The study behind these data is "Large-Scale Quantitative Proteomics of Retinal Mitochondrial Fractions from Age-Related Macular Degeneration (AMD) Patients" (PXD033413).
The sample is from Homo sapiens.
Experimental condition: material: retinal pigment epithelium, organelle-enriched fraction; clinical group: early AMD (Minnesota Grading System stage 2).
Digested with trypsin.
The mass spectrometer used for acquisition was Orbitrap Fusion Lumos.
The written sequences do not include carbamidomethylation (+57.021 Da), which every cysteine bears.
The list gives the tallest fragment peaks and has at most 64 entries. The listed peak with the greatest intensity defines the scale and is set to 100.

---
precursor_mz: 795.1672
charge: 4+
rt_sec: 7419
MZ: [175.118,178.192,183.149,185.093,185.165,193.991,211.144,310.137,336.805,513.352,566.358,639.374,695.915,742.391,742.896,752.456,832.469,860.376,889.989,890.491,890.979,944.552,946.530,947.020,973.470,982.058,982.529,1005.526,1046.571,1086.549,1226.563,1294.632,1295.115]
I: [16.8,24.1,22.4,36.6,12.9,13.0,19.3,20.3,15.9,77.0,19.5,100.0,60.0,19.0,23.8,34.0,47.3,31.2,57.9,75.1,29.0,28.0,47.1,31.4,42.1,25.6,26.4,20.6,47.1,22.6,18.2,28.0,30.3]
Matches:
- KDGNAS[Formyl]GTTLLEALDCILPPTRPTDKPLR	speculative
- KDGNASGT[Formyl]TLLEALDCILPPTRPTDKPLR	speculative
- KDGNASGTT[Formyl]LLEALDCILPPTRPTDKPLR	speculative
Observed mass: 3176.640 Da
Explained peaks (first sequence): y11++ (639.374), y4 (513.352), y15++ M+1 (890.491), y12++ (695.915), y15++ (889.989), y14++ (832.469), y16++ (946.530), y18++ (1046.571), b10 (973.470), y13++ (752.456), b9 (860.376), y17++ (982.058), b11 (1086.549), int. LP-CO (183.149), int. LP (211.144), y1 (175.118)